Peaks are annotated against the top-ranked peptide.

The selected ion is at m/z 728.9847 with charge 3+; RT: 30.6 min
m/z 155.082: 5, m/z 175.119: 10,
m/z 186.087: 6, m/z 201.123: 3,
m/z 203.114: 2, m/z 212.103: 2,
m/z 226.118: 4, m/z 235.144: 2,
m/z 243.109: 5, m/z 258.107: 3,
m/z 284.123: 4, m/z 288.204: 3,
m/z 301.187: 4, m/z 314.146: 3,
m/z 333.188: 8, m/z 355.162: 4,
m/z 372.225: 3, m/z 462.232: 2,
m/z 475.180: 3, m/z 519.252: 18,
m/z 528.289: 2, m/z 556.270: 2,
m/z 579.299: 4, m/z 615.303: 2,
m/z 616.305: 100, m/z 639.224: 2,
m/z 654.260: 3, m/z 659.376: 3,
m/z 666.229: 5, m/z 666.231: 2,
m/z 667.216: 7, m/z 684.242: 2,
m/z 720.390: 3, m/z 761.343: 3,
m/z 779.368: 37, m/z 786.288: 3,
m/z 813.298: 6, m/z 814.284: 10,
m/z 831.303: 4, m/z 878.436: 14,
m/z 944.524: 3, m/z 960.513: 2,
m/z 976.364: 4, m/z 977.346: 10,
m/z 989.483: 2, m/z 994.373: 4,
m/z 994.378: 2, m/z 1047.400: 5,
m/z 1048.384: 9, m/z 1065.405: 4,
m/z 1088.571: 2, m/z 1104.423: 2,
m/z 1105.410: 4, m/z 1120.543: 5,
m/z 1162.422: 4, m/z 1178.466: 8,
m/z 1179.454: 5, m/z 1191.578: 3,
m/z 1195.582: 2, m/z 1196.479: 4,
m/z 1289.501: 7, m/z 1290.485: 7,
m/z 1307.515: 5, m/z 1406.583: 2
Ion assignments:
y1 +R: 175.119
y3 +AS: 333.188
y4 +E: 462.232
y5 +G: 519.252
y6 +P: 616.305
y7 +Y: 779.368
y8 +V: 878.436
y11 +GGQ: 1120.543
y12 +A: 1191.578
b2 +QE: 258.107
b5 +EC(cam)H: 684.242
b6 +F: 831.303
b7 +Y: 994.373
b8 +A: 1065.405
b10 +GG: 1179.454
b11 +Q: 1307.515
b11²⁺: 654.260
b12 +V: 1406.583
b5-H2O: 666.231
b5-NH3: 667.216
b6-H2O: 813.298
b6-NH3: 814.284
b7-H2O: 976.364
b7-NH3: 977.346
b8-H2O: 1047.400
b8-NH3: 1048.384
b9-H2O: 1104.423
b9-NH3: 1105.410
b10-NH3: 1162.422
b11-H2O: 1289.501
b11-NH3: 1290.485
int. PG: 155.082
int. GQ: 186.087
int. GGQ: 243.109
int. PGE: 284.123
int. AGGQ: 314.146
int. PGEA: 355.162
Leading candidate: QEEC(cam)HFYAGGQVYPGEASR
Reliability: 0.99
Calculated monoisotopic mass: 2183.9331 Da; Error: -0.4 ppm; Matched intensity: 80%; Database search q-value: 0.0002; Source protein: thioredoxin-dependent peroxiredoxin (PRDX4, A0A8C0TRA3); Observed mass: 2183.932 Da; Order taken from the database: Q1-E2, E3-H5, A17-S18

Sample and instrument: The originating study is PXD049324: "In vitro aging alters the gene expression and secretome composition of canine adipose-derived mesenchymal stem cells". Organism: Canis lupus familiaris. Proteins were proteolysed with trypsin. The instrument was Q Exactive Plus.